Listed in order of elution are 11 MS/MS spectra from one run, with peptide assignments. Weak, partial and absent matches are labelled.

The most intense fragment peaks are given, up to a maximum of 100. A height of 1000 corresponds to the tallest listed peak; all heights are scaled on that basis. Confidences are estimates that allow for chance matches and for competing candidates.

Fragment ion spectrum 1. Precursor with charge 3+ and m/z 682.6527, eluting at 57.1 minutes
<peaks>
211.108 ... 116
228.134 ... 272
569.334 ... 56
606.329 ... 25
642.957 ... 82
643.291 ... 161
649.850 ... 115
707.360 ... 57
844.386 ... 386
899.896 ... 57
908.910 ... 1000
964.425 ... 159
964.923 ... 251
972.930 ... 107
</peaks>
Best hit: VQEGMQERDTYTTTQTR as its M+2 isotope
P(correct): 90%
Molecular formula: C82H134N26O33S | Cleavages seen: 5 of 16 | From protein: Regulator of flagellation (ycfJ, Q88PL3) | Location: 112-128
Fragment matches: 211.108 b2-NH3, 228.134 b2, 606.329 y5, 707.360 y6, 844.386 y14 2+, 899.896 y15-H2O 2+, 908.910 y15 2+, 964.425 y16-NH3 2+, 964.923 y16-NH3 2+ 13C, 972.930 y16 2+

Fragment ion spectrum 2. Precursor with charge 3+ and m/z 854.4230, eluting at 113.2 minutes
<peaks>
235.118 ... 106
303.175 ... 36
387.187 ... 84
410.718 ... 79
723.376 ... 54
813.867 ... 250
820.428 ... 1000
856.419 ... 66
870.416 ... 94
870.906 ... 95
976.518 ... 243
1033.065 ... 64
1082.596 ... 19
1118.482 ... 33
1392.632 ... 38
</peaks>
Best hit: GQNDKGC(cam)LIYNEPHIPPPPEQR as its M+2 isotope
P(correct): 60%
Fragment matches: 235.118 internal PH, 303.175 y2, 410.718 y7 2+, 723.376 y6, 813.867 b14 2+, 820.428 y7, 870.416 b15 2+

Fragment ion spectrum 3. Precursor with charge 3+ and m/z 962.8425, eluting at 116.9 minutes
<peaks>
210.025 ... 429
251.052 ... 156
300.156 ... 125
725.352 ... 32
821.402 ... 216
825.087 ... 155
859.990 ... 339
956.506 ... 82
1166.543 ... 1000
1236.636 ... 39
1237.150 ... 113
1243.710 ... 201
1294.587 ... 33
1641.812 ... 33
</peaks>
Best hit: ADLIGPGKHQLIPLHQPQTDTYQSAR as its M+2 isotope
P(correct): 60%
Fragment matches: 300.156 b3, 725.352 y6, 821.402 y14 2+, 859.990 b16 2+, 956.506 prec-NH3 3+, 1166.543 y10, 1236.636 y22 2+, 1243.710 b12, 1294.587 y11, 1641.812 y14

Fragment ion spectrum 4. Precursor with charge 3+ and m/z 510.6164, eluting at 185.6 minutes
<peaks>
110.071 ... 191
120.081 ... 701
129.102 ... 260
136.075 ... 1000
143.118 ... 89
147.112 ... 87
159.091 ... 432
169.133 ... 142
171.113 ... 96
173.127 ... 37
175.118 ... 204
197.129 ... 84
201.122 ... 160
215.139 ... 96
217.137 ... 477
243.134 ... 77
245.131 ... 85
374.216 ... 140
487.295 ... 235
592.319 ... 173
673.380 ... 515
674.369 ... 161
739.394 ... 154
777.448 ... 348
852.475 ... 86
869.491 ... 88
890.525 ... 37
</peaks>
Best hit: LSAAMVSPVWLQAR as its M+1 isotope
P(correct): 90%
Molecular formula: C69H113N19O18S | Cleavages seen: 6 of 13 | From protein: 2-ketogluconokinase (kguK, Q88HH9) | Location: 117-130
Fragment matches: 159.091 immonium W, 173.127 a2, 175.118 y1, 201.122 b2, 374.216 y3, 487.295 y4, 673.380 y5, 739.394 b8-H2O, 852.475 y7-NH3, 869.491 y7

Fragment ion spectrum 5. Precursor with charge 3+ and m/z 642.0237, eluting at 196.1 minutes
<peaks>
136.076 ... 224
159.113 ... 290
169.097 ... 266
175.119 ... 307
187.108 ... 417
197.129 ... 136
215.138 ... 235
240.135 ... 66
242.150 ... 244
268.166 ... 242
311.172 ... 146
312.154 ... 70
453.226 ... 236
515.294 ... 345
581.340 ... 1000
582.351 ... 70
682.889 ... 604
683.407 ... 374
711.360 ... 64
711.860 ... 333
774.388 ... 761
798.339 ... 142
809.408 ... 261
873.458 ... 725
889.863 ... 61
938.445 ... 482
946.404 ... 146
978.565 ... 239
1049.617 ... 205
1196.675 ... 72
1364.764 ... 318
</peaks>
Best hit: VSVAAMPAFAGNLLPHSLK as its M+1 isotope
P(correct): 90%
Molecular formula: C88H143N23O23S | Cleavages seen: 6 of 18 | From protein: Transcriptional regulator, LysR family (PP_3121, Q88I80) | Location: 93-111
Fragment matches: 159.113 a2, 169.097 b2-H2O, 187.108 b2, 242.150 internal VAA, 268.166 b3-H2O, 581.340 y5, 682.889 y13 2+, 978.565 y9, 1049.617 y10, 1196.675 y11, 1364.764 y13

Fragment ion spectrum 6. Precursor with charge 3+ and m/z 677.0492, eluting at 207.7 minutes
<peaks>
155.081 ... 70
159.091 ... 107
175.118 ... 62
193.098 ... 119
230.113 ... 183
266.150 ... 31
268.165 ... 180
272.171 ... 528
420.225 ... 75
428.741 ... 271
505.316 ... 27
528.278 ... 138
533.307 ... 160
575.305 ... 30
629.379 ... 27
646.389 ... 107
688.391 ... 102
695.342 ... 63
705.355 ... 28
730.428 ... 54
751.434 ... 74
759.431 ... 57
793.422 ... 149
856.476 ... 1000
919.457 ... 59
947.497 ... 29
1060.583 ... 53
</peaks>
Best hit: TQLGQPPAPGLLPALADLEK
P(correct): 65%
Lower-ranked matches: TQLGQPPAPGLLPALGELEK - 25%
Fragment matches, taking the likeliest candidate: 155.081 internal PG, 230.113 b2, 266.150 internal PPA, 268.165 internal PGL, 420.225 y8-NH3 2+, 428.741 y8 2+, 528.278 b5, 533.307 y10-NH3 2+, 575.305 y5, 688.391 y6, 705.355 b7-NH3, 751.434 y15 2+, 759.431 y7, 793.422 b8, 856.476 y8, 947.497 b10, 1060.583 b11

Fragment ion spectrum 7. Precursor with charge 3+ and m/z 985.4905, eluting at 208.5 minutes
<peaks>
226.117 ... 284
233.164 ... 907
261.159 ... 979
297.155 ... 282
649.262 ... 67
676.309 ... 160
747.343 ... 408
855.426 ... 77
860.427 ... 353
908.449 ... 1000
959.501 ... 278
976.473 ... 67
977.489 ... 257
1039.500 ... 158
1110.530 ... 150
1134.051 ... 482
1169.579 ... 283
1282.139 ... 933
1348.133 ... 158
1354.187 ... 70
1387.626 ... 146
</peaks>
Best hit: FIMPQAPTRPVTIN(deam)GGYAMPSWYDIK
P(correct): 80%
Fragment matches: 226.117 internal PQ, 233.164 a2, 261.159 b2, 297.155 internal PQA, 649.262 internal PSWYD, 908.449 y7, 1039.500 y8, 1110.530 y9, 1134.051 y20 2+, 1169.579 y21 2+, 1282.139 y23 2+, 1348.133 b24 2+, 1387.626 y12

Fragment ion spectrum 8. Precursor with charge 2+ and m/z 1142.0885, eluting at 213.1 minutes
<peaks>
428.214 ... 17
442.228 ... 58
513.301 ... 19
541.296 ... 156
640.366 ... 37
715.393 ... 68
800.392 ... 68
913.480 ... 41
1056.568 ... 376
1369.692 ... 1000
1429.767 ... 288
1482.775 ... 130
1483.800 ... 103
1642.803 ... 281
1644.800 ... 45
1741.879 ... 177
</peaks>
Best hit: ALGAEVVC(cam)LPTDPLSAELEAAR as its M+1 isotope
P(correct): 90%
Molecular formula: C98H164N26O34S | Cleavages seen: 6 of 21 | From protein: Threonine ammonia-lyase / dehydratase (PP_3191, Q88I11) | Location: 145-166
Fragment matches: 442.228 b5, 513.301 a6, 541.296 b6, 640.366 b7, 800.392 b8, 913.480 b9, 1056.568 y10, 1369.692 y13, 1482.775 y14, 1642.803 y15, 1741.879 y16

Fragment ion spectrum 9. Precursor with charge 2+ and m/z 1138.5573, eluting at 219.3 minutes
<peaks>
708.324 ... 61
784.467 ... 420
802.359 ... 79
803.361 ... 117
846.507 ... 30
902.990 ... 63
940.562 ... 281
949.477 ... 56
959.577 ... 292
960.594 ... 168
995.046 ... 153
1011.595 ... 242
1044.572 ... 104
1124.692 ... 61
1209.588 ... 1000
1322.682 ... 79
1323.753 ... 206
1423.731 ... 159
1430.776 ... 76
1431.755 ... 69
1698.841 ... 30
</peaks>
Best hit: LDANYFQTLPYLQNFNEGK as its M+1 isotope
P(correct): 90%
Molecular formula: C105H151N25O32 | Cleavages seen: 6 of 18 | From protein: NLPA lipoprotein (plpB, Q88CL5) | Location: 73-91
Fragment matches: 708.324 y6, 949.477 y8, 1209.588 y10, 1322.682 y11, 1423.731 y12, 1698.841 y14

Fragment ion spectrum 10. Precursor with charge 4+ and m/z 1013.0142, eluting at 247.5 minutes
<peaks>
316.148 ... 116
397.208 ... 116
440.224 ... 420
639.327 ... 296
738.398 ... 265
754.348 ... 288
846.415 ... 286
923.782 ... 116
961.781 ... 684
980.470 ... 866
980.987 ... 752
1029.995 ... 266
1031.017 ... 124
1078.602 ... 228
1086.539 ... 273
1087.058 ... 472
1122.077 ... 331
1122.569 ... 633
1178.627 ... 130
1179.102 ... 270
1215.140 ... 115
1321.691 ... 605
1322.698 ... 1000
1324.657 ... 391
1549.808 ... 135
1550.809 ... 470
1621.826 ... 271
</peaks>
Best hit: AHWAAQLEAGASQADIALAIVGSDEAVAHNDNVVVLHGQV as its M+2 isotope
P(correct): 60%
Fragment matches: 440.224 y4, 754.348 b15 2+, 846.415 b17 2+, 980.470 y19 2+, 1029.995 y20 2+, 1086.539 y21 2+, 1122.077 y22 2+, 1122.569 y22 2+ 13C, 1178.627 y23 2+

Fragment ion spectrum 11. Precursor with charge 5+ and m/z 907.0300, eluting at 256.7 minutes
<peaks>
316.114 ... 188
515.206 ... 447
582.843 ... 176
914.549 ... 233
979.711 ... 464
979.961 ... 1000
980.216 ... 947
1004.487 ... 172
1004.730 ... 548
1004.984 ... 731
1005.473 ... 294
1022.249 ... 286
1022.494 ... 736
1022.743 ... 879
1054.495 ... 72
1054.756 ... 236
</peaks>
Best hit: DAEQAVSLMMHHMDHIDSKLNLDEESASDDLHAVFSHLLK as its M+2 isotope
P(correct): 50%
Lower-ranked matches: DAEQAVSLM(ox)MHHMDHIDSKLNLDEDSASDDLHAVFSHLLK - 5%
Fragment matches, taking the likeliest candidate: 316.114 b3, 515.206 b5, 582.843 y10 2+, 914.549 y8

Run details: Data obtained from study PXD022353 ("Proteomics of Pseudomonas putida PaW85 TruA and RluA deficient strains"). The sample originates from Pseudomonas putida KT2440. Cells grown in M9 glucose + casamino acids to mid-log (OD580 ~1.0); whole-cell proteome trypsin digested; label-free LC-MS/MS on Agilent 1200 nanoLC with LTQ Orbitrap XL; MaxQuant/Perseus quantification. Experimental condition: strain: PaW85 (KT2440 isogenic); material: whole cells; genotype: truA deletion; medium: M9 glucose + casamino acids; time: mid-log phase. The protease here was trypsin. Acquired on LTQ Orbitrap XL.